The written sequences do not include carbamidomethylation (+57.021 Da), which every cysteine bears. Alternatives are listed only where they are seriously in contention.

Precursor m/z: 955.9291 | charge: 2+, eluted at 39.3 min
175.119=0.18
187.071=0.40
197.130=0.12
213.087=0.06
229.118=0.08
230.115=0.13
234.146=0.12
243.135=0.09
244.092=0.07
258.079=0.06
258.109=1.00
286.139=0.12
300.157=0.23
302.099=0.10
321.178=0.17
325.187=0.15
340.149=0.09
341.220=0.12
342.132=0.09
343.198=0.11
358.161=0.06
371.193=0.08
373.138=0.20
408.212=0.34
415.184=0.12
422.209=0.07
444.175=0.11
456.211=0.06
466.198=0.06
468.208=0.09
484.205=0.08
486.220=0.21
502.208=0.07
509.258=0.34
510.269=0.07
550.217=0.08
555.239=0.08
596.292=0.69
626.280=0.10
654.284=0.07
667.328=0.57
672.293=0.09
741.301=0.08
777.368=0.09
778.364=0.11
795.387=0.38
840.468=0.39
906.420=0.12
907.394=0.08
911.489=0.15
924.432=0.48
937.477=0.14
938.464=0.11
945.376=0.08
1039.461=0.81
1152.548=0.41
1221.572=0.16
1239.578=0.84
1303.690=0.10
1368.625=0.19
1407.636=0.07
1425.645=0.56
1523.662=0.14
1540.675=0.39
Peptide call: AGELDGESLDEQASTSSSK (99%)
Mods: none
Elemental formula: C75H123N21O37
Calculated mass: 1909.8389 Da
Precursor error: +2.5 ppm
Explained intensity: 80%
From protein: Cdc42 effector protein 4 (CDC42EP4, A0A6J2AYU6)
Protein positions: 57-75
Protein's organism: Zalophus californianus
Residues the ladder does not order: A1-E3, S18-K19
Interpreted peaks: 187.071 GE internal, 229.118 LD internal, 230.115 a3, 234.146 y2, 243.135 EL internal, 258.109 b3, 286.139 LDG internal, 300.157 GEL internal, 302.099 DGE internal, 321.178 y3, 343.198 a4, 358.161 ELD internal, 371.193 b4, 373.138 DEQ internal, 408.212 y4, 415.184 GELD internal, 444.175 DEQA internal, 468.208 b5-H2O, 486.220 b5, 509.258 y5, 596.292 y6, 654.284 b7-H2O, 667.328 y7, 672.293 b7, 741.301 b8-H2O, 777.368 y8-H2O, 778.364 y8-NH3, 795.387 y8, 906.420 y9-H2O, 907.394 y9-NH3, 924.432 y9, 1039.461 y10, 1152.548 y11, 1221.572 y12-H2O, 1239.578 y12, 1368.625 y13, 1407.636 y14-H2O, 1425.645 y14, 1523.662 y15-NH3, 1540.675 y15

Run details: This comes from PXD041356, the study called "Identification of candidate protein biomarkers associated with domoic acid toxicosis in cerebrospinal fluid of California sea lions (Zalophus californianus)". The sample is from Zalophus californianus. Sample conditions: material: cerebrospinal fluid; setting: stranded animals in rehabilitation, collected post-mortem. The proteins were cleaved with trypsin. Acquisition instrument: Orbitrap Fusion Lumos.